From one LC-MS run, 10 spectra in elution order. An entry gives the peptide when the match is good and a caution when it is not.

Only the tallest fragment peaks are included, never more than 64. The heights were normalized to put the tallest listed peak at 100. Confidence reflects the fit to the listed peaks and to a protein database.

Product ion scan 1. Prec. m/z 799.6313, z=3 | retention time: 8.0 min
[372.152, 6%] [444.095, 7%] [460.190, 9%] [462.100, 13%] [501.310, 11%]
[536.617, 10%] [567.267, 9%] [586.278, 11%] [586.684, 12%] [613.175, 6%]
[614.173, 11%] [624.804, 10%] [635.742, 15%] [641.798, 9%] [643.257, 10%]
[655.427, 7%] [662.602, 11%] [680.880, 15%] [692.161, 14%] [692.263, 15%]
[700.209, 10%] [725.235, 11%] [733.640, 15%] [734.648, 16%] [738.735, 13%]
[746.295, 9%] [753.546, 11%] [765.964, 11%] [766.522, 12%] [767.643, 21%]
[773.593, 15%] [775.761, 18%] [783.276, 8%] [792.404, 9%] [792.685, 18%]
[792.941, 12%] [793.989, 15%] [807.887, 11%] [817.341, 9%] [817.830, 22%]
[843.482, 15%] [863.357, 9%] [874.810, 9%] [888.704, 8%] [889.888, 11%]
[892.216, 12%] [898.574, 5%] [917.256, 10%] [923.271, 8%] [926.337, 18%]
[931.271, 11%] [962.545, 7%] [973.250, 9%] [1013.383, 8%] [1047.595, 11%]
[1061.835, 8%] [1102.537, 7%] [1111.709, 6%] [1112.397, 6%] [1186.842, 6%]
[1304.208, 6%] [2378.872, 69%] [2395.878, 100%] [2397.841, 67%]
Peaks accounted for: y(4) (501.310), y(11)^2 (643.257), y(18)^2 (1013.383), b(3) +ENQ (372.152), b(10) (1112.397), b(19)^2 (1061.835), y(12)-NH3^2 (692.263)
Putative peptide: ENQS[Phospho]EGKGSDSDS[Phospho]EGDNPEKK (0.20); ENQS[Phospho]EGKGSDS[Phospho]DSEGDNPEKK (0.15); ENQSEGKGS[Phospho]DSDS[Phospho]EGDNPEKK (0.15); ENQSEGKGS[Phospho]DS[Phospho]DSEGDNPEKK (0.10); something unlisted (0.40)
The fragments leave the site open.

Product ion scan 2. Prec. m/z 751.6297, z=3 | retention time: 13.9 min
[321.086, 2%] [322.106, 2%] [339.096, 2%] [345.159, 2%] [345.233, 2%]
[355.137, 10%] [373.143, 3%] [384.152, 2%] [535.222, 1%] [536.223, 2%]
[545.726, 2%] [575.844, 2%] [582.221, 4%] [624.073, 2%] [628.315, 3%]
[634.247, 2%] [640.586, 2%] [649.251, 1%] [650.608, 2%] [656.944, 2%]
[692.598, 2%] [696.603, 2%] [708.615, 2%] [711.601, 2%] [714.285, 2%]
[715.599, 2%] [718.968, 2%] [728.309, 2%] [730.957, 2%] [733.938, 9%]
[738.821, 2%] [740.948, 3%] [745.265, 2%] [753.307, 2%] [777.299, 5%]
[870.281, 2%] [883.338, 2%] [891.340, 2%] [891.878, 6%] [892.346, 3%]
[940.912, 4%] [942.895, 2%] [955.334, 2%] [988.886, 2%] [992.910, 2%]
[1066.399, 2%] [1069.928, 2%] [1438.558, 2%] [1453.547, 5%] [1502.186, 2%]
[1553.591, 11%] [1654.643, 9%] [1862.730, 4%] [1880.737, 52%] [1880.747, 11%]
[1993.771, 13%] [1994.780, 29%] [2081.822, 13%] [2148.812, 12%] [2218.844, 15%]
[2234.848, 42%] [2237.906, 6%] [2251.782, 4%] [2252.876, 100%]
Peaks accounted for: y(14) (1553.591), y(14)^2 (777.299), y(15) +T (1654.643), y(16)^2 +E (892.346), y(17) +P (1880.737), y(18) +N (1994.780), y(19) +S (2081.822), y(20)^2 +G (1069.928), b(4) (373.143), y(14)-H3PO4^2 (728.309), y(16)-H2O^2 (883.338), y(17)-H2O (1862.730), y(17)-H3PO4^2 (891.878), y(18)-H2O^2 (988.886), b(4)-H2O (355.137), b(6)-NH3 (582.221), precursor-H3PO4^3 (718.968), precursor (2252.876)
Putative peptide: NGSNPETTTSGGC[Carbamidomethyl]HS[Phospho]PEDTPK (0.50); NGSNPETTTSGGC[Carbamidomethyl]HSPEDT[Phospho]PK (0.30); something unlisted (0.20)
The fragments leave the site open.

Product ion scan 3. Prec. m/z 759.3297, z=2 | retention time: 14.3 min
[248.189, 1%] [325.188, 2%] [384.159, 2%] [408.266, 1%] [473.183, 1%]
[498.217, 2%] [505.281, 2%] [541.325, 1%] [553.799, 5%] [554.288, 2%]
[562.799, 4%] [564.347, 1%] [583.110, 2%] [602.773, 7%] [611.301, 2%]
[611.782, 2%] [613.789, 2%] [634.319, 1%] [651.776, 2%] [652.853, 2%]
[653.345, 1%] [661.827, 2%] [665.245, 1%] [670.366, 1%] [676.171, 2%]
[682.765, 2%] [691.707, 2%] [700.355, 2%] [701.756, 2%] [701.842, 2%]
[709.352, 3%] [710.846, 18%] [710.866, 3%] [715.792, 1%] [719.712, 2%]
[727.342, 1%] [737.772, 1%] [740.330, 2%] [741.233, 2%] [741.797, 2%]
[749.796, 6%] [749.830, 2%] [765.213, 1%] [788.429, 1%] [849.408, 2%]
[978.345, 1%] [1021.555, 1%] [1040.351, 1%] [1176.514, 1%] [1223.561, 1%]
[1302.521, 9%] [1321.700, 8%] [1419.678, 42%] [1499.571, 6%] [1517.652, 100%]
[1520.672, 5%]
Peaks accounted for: y(3) +RS[Phospho]R (498.217), y(7) (978.345), y(10) +PNL (1302.521), y(10)^2 (651.776), y(10)-H3PO4^2 (602.773), precursor (1517.652)
Putative peptide: SKPNLPS[Phospho]ESRS[Phospho]R (0.40); SKPNLPSES[Phospho]RS[Phospho]R (0.30); SKPNLPS[Phospho]ES[Phospho]RSR (0.15); something unlisted (0.15)
The fragments leave the site open.

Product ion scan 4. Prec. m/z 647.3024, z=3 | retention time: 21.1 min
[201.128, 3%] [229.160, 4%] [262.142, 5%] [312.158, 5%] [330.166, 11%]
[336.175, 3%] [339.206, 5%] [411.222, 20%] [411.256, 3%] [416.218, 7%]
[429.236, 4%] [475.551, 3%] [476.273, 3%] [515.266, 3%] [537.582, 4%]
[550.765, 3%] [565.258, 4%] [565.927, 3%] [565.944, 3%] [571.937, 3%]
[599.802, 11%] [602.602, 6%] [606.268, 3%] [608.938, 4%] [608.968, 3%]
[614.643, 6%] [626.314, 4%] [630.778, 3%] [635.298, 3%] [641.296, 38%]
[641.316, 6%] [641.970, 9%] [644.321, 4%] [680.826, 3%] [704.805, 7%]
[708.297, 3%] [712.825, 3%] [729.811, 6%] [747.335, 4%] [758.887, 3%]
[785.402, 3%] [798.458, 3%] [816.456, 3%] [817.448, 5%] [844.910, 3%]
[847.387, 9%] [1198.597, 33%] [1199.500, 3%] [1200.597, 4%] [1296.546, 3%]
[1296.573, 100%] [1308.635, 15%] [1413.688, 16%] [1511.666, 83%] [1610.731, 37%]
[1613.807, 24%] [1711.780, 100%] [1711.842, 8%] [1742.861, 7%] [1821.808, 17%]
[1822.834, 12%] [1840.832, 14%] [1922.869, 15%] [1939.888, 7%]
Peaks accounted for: y(2) +DK (262.142), y(4) +TI (476.273), y(7) +PKD (816.456), y(11) (1296.573), y(12)^2 +Q (712.825), y(13) +S (1511.666), y(14) +V (1610.731), y(14)^3 (537.582), y(15) +T (1711.780), y(16) +E (1840.832), b(3) +VET (330.166), b(4) +V (429.236), b(6) +SQ (644.321), y(11)-H3PO4 (1198.597), y(11)-H3PO4^2 (599.802), y(13)-H3PO4 (1413.688), y(13)-H2O^2 (747.335), y(15)-H3PO4 (1613.807), y(15)-H2O^2 (847.387), y(16)-H3PO4 (1742.861), y(16)-H2O (1822.834), b(3)-H2O (312.158), b(4)-H2O (411.222), b(6)-H2O (626.314), precursor-H3PO4^3 (614.643), precursor-H2O^3 (641.296), precursor (1939.888), internal TVSQ (416.218)
Putative peptide: VETVSQPSES[Phospho]PKDTIDK (0.90); VETVSQPS[Phospho]ESPKDTIDK (0.05)
The fragments leave the site open.

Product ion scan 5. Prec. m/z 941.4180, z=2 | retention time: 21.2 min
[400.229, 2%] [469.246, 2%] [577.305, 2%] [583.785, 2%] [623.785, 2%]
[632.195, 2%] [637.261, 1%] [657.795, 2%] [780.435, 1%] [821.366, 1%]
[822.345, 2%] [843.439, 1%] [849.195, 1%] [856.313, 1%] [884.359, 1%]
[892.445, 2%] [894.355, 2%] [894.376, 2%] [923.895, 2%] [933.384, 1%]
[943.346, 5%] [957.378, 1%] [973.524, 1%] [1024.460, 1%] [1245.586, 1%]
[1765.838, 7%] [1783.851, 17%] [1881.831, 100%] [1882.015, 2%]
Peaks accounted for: y(3) +PQR (400.229), y(11) (1245.586), b(6) (637.261), y(4)-H3PO4 (469.246), y(12)-H3PO4^2 (657.795), precursor-H3PO4^2 (892.445), precursor (1881.831)
Putative peptide: STPLAS[Phospho]PSPSPGRS[Phospho]PQR (0.50); STPLAS[Phospho]PSPS[Phospho]PGRSPQR (0.10); ST[Phospho]PLASPSPSPGRS[Phospho]PQR (0.10); STPLAS[Phospho]PS[Phospho]PSPGRSPQR (0.05); something unlisted (0.25)
The fragments leave the site open.

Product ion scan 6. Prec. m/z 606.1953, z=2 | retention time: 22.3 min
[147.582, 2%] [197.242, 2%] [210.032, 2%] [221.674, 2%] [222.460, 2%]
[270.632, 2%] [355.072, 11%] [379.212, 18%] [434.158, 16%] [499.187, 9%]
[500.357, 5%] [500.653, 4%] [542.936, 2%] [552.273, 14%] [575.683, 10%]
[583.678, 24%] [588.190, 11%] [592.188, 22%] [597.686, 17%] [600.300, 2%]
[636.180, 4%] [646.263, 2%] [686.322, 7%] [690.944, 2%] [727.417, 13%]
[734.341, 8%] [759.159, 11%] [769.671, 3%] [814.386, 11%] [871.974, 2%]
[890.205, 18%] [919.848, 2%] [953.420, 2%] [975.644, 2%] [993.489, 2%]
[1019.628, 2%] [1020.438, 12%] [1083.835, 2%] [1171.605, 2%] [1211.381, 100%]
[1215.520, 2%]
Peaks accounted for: b(4) (636.180), precursor-NH3^2 (597.686), precursor (1211.381)
Putative peptide: NYDY[Phospho]Y[Phospho]ASR (0.20); NYDY[Phospho]YAS[Phospho]R (0.15); NY[Phospho]DYY[Phospho]ASR (0.10); NY[Phospho]DY[Phospho]YASR (0.05); something unlisted (0.50)
The fragments leave the site open.

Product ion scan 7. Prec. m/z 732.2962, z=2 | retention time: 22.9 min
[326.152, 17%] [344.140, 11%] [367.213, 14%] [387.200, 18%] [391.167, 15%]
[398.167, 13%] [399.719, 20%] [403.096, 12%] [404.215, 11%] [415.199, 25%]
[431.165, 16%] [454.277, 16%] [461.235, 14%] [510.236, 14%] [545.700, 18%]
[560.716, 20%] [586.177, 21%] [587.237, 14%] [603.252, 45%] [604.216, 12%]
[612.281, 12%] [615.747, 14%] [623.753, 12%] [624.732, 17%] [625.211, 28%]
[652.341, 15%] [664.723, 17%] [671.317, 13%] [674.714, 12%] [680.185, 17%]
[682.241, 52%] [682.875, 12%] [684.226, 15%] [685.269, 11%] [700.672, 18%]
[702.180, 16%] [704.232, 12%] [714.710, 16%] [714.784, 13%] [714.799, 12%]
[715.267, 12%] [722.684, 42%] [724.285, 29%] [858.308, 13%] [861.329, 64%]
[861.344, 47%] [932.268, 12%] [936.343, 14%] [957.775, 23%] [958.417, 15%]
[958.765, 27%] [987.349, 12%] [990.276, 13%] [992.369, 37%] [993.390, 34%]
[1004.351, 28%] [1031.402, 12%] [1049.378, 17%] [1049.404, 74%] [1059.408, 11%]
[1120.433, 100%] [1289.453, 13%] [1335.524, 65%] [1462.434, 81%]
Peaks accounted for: y(7) (861.329), y(7)^2 (431.165), y(8) +M (992.369), y(9) +G (1049.404), y(10) +A (1120.433), y(10)^2 (560.716), y(12) +SQ (1335.524), b(5) (415.199), b(7) +GM (603.252), b(10) +TGY[Phospho] (1004.351), b(13) +GMP (1289.453), y(9)-H2O (1031.402), y(11)-H2O^2 (615.747), b(4)-H2O (326.152), b(5)-NH3 (398.167), a(5) (387.200)
Putative peptide: GASQAGMTGY[Phospho]GMPR (0.99)

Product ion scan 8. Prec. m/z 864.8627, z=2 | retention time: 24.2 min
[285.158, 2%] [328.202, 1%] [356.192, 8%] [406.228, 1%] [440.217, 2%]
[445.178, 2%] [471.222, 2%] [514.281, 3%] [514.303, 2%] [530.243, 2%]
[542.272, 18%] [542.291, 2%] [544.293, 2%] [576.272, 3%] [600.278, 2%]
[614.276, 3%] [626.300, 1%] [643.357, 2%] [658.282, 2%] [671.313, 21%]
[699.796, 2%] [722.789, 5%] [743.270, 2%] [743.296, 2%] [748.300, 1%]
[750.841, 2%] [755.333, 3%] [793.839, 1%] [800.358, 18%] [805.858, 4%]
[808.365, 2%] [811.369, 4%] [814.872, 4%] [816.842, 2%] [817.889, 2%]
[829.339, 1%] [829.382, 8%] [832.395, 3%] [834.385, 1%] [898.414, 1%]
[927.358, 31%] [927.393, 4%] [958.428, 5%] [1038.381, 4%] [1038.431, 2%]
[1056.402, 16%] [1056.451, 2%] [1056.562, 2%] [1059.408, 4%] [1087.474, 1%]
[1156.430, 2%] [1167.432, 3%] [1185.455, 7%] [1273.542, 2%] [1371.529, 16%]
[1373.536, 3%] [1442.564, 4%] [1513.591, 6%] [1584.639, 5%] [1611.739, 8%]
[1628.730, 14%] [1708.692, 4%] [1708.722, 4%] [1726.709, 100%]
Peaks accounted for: y(5) (671.313), y(6) +E (800.358), y(9) +TAD (1087.474), y(11)^2 +LD (658.282), b(6) (743.296), y(10)-NH3 (1185.455)
Putative peptide: GIY[Phospho]LDTADEDFYAR (0.50); GIYLDT[Phospho]ADEDFYAR (0.40)
The fragments leave the site open.

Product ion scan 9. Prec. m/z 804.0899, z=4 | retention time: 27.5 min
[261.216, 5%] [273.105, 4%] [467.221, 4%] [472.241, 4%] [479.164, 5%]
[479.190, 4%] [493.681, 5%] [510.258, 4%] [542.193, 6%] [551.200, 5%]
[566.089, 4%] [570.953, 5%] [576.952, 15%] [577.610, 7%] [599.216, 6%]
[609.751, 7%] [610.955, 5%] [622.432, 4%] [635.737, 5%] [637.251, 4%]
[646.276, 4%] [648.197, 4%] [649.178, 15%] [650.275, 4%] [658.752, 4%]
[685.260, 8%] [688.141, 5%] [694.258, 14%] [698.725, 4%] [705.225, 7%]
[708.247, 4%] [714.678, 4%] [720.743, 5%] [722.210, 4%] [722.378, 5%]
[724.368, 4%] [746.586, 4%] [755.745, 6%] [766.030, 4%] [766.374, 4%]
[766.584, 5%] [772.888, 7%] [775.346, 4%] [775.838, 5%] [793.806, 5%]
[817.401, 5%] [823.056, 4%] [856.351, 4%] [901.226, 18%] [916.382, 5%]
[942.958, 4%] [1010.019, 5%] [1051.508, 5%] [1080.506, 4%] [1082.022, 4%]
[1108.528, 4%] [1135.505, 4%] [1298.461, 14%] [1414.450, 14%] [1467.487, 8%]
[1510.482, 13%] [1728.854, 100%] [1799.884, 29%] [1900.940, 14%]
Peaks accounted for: y(8)^2 (467.221), y(15)^2 (772.888), y(17) +PS (1728.854), y(17)^3 (576.952), y(18) +A (1799.884), y(19) +T (1900.940), y(21)^2 +SN (1051.508), y(23)^2 +GG (1108.528), y(26)^3 +PGP (823.056), b(8) (901.226), b(14) (1414.450), b(6)-H3PO4 (649.178), b(10)-H3PO4^2 (479.164), b(12)-H3PO4^2 (551.200), b(13)-H2O^2 (648.197), b(14)-H3PO4^2 (658.752), b(14)-H2O^2 (698.725), b(15)-H2O (1467.487), b(15)-H3PO4^2 (694.258)
Putative peptide: S[Phospho]HMSGS[Phospho]PGPGGSNTAPSTPVIGGSDKPGMEEK (0.50); SHMS[Phospho]GS[Phospho]PGPGGSNTAPSTPVIGGSDKPGMEEK (0.25); S[Phospho]HMS[Phospho]GSPGPGGSNTAPSTPVIGGSDKPGMEEK (0.10)
The fragments leave the site open.

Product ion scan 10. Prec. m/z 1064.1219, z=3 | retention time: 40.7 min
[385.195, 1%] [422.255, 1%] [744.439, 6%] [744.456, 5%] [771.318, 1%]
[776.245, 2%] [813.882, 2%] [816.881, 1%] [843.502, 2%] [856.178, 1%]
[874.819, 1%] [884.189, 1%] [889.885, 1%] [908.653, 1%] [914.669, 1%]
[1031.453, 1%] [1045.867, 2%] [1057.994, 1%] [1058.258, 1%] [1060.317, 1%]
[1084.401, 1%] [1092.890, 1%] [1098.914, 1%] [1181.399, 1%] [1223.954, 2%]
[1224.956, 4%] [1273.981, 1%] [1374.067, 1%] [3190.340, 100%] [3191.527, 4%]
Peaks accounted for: y(6) (744.439), y(7) +V (843.502), y(7)^2 (422.255), b(20)^2 (1092.890), b(22)^2 +YV (1223.954), precursor-H3PO4^3 (1031.453), precursor (3190.340)
Putative peptide: TDEVPAGGSRS[Phospho]EAEDEDDEDYVPYVPLR (0.20); TDEVPAGGS[Phospho]RSEAEDEDDEDYVPYVPLR (0.20); T[Phospho]DEVPAGGSRSEAEDEDDEDYVPYVPLR (0.15); TDEVPAGGSRSEAEDEDDEDY[Phospho]VPYVPLR (0.05); something unlisted (0.40)
The fragments leave the site open.

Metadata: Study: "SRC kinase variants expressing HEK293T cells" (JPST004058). The sample was prepared from Homo sapiens. The proteins had been digested by trypsin.